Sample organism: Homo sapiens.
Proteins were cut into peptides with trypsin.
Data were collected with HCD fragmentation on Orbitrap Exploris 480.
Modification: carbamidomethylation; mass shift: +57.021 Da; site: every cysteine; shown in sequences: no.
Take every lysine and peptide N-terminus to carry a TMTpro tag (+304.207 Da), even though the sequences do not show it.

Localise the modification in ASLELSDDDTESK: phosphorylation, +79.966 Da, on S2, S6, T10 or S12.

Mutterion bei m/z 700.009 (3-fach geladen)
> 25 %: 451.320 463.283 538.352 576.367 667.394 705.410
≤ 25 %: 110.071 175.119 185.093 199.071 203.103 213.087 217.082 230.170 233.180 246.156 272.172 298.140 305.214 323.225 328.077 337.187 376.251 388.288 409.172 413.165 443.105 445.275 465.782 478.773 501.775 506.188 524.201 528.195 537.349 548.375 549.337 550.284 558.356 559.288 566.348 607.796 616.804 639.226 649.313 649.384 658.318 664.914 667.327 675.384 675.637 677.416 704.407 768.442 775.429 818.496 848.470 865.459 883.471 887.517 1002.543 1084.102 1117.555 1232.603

Ion evidence (b2 at 463.283, b3 at 576.367 and b4 at 705.410) fits S6, not S2. A modification at S6 accounts for y4 at 768.442 and y5 at 883.471, whereas one at T10 does not. With the modification on S6 there is a fit to y2 at 538.352, y3 at 667.394 and y4 at 768.442; with it on S12 there is not. It is on S6, making the peptide ASLELS[Phospho]DDDTESK.

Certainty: near certain, 99%
Identified fragments:
mz,ion
199.071,internal DT-H2O
217.082,internal DT
305.214,tag ion
376.251,b1
445.275,b2-H2O
451.320,y1
463.283,b2
538.352,y2
548.375,a3
558.356,b3-H2O
576.367,b3
649.384,y3-H2O
667.394,y3
677.416,a4
705.410,b4
768.442,y4
818.496,b5
865.459,y5-H2O
883.471,y5
887.517,b6-H3PO4
1002.543,b7-H3PO4
1232.603,b9-H3PO4